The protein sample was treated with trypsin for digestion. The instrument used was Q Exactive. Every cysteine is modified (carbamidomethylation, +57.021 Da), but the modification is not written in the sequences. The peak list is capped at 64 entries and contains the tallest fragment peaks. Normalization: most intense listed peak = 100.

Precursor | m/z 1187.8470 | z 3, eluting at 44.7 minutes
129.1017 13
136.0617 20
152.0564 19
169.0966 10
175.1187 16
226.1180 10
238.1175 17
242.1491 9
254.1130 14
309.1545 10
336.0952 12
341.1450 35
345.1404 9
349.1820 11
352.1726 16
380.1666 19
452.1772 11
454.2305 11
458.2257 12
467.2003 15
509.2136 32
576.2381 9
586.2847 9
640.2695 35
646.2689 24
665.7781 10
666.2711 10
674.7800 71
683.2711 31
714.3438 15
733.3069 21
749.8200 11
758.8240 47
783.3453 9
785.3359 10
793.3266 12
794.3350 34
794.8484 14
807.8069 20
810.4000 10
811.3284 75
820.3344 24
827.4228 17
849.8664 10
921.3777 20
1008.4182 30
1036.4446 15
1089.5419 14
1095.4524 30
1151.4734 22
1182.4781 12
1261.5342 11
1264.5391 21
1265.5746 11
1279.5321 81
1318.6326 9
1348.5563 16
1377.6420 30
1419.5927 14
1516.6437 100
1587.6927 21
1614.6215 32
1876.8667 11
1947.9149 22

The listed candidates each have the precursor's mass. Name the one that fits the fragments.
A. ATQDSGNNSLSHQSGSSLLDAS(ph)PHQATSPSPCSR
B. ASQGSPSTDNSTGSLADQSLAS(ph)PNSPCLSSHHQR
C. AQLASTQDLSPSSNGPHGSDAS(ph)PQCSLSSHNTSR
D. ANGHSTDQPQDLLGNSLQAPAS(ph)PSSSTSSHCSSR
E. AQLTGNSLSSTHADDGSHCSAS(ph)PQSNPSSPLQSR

D = ANGHSTDQPQDLLGNSLQAPAS(ph)PSSSTSSHCSSR. Matched ions (b and y): 1 for A, 2 for B, 1 for C, 25 for D and 1 for E.

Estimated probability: 0.99
Fragment matches:
- y15-H3PO4, 1516.6437
- y12, 1279.5321
- b8, 811.3284
- y13-H3PO4(2+), 674.7800
- y15-H3PO4(2+), 758.8240
- y12(2+), 640.2695
- int DQP, 341.1450
- y16-H3PO4(2+), 794.3350
- y4, 509.2136
- y15, 1614.6215
- b7, 683.2711
- y10, 1095.4524
- y9, 1008.4182
- b13, 1377.6420
- y5, 646.2689
- y7, 820.3344
- b19, 1947.9149
- b11, 1151.4734
- y6, 733.3069
- b12, 1264.5391
- y16-H3PO4, 1587.6927
- y8, 921.3777
- y15(2+), 807.8069
- b4, 380.1666
- y1, 175.1187
- y13-H3PO4, 1348.5563
- a4, 352.1726
- b5, 467.2003
- b10, 1036.4446
- y14-H3PO4, 1419.5927
- y11, 1182.4781
- int PAS(ph), 336.0952
- b8-H2O, 793.3266
- y12-H2O, 1261.5342
- y3, 349.1820
- int PQDL, 454.2305
- b18, 1876.8667
- int AP, 169.0966
- int QP, 226.1180
- b11(2+), 576.2381
- int LQ, 242.1491
- int TDQ, 345.1404